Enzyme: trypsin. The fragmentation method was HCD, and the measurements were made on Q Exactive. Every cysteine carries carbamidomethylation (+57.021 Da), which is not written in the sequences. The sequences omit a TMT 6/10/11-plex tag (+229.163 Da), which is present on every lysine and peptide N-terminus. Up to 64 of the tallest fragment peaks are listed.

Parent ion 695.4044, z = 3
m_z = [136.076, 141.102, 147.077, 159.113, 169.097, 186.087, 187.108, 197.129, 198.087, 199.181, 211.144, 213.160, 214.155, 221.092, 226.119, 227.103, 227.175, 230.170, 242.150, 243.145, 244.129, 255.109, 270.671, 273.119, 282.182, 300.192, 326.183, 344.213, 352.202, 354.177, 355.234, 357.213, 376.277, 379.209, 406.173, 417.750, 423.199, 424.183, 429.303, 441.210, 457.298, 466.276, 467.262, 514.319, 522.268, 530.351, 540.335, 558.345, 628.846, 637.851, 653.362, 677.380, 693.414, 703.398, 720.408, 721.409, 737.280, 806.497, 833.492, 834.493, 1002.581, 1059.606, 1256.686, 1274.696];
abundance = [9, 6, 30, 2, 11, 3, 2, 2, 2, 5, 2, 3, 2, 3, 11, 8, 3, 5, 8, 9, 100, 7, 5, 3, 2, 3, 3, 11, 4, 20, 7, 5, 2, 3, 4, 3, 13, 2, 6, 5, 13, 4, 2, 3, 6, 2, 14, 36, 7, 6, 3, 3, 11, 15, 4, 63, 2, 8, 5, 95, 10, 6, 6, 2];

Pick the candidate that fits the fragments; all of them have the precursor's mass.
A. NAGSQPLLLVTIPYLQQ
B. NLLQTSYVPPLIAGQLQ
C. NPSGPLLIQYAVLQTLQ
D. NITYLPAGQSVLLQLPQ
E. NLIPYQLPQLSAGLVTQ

D
Count the b and y ions that match: 2 for A, 3 for B, 2 for C, 11 for D and 3 for E.

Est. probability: 99%
Explained peaks: 147.077: y1; 244.129: y2; 357.213: y3; 344.213: b1; 457.298: b2; 558.345: b3; 721.409: b4; 834.493: b5; 1002.581: b7; 1059.606: b8; 1274.696: b10; 226.119: y2-18; 227.103: y2-17; 467.262: y4-18; 540.335: b3-18; 703.398: b4-18; 1256.686: b10-18; 429.303: a2; 530.351: a3; 693.414: a4; 806.497: a5; 141.102: int. PA-28; 159.113: int. SV-28; 169.097: int. PA; 186.087: int. GQ; 187.108: int. SV; 199.181: int. LL-28; 211.144: int. LP; 213.160: int. VL; 214.155: int. LQ-28; 227.175: int. LL; 242.150: int. LQ; 255.109: int. GQS-18; 273.119: int. GQS; 282.182: int. LPA; 300.192: int. SVL; 354.177: int. PAGQ; 355.234: int. LLQ; 441.210: int. PAGQS; 136.076: imm Y; 230.170: tag ion